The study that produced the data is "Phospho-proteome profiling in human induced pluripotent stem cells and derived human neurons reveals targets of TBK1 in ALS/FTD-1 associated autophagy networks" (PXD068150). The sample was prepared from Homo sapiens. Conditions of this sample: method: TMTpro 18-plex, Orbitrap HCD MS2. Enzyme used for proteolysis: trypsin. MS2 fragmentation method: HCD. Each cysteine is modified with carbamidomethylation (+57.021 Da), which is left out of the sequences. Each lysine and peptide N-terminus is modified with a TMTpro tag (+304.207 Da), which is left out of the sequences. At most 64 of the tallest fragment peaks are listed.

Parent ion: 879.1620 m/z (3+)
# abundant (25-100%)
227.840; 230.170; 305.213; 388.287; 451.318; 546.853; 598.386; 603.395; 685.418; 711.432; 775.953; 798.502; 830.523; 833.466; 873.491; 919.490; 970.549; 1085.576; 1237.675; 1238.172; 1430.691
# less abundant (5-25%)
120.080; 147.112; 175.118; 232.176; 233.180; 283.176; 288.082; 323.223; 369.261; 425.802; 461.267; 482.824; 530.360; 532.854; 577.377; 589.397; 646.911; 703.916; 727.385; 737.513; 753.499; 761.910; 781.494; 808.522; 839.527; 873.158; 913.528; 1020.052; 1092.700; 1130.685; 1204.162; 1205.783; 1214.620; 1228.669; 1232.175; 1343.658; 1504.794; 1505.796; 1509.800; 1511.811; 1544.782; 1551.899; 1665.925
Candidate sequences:
1. KINQLSEEN(deam)GDLSFK - 0.99
Mods: deamidation on N9 | Chemical formula: C98[13C]21H194N22[15N]6O37 | Precursor error: -1.7 ppm | Bonds covered: 14 of 14 | From protein: Nuclear mitotic apparatus protein 1 (NUMA1, Q14980) | Precursor neutral mass: 2634.464 Da | Stretches of unproven order: none
Matched peaks:
mz,ion
451.32,y1
970.55,y6
685.42,y3
1085.58,y7
603.40,b5 2+
598.39,y2
546.85,b4 2+
305.21,cleaved tag
798.50,y4
775.95,b8 2+
833.47,b9 2+
873.49,prec-NH3 3+
1430.69,y10
919.49,b11 2+
711.43,b7 2+
646.91,b6 2+
1214.62,y8
737.51,b1
482.82,b3 2+
873.16,prec-H2O 3+
913.53,y5
120.08,imm F
1092.70,b4
1343.66,y9
288.08,int(N(deam)GD)
369.26,b1 2+
425.80,b2 2+
1205.78,b5
1665.93,b9